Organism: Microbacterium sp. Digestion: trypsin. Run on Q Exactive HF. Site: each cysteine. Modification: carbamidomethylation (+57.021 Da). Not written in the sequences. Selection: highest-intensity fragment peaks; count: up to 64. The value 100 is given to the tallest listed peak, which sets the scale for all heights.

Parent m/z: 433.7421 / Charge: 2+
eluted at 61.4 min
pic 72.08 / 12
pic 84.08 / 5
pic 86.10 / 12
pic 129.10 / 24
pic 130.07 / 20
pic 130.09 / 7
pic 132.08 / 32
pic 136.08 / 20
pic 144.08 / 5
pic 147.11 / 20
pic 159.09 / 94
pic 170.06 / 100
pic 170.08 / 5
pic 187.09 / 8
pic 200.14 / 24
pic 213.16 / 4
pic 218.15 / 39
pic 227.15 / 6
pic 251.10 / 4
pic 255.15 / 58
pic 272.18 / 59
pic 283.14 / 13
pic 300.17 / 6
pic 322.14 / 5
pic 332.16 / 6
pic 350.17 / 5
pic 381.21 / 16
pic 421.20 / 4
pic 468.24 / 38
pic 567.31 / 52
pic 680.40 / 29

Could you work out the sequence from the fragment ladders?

The precursor is at m/z 433.7421, its charge is 2+, and its neutral mass is 865.470 Da.

The y-ion series, read from the C-terminus, with a start of 19.018 (water plus a proton):
y1 147.11: +128.09 = K
y2 218.15: +71.04 = A
y3 381.21: +163.06 = Y
y4 468.24: +87.03 = S
y5 567.31: +99.07 = V
y6 680.40: +113.09 = L/I
Delta mass, final y ion to intact peptide (MH+): 186.08 = W

This spectrum was matched to WLVSYAK, which has a computed mass of 865.470 Da. Caveat: nothing in these steps tells L from I.

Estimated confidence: high
Peak assignments: imm. V (72.08), imm. K-NH3 (84.08), imm. L/I (86.10), y1-H2O (129.10), y1-NH3 (130.09), imm. Y (136.08), y1 (147.11), imm. W (159.09), int(LV) (213.16), y2 (218.15), int(SY) (251.10), a2 (272.18), b2 (300.17), int(SYA) (322.14), int(VSY-H2O) (332.16), int(VSY) (350.17), y3 (381.21), int(VSYA) (421.20), y4 (468.24), y5 (567.31), y6 (680.40)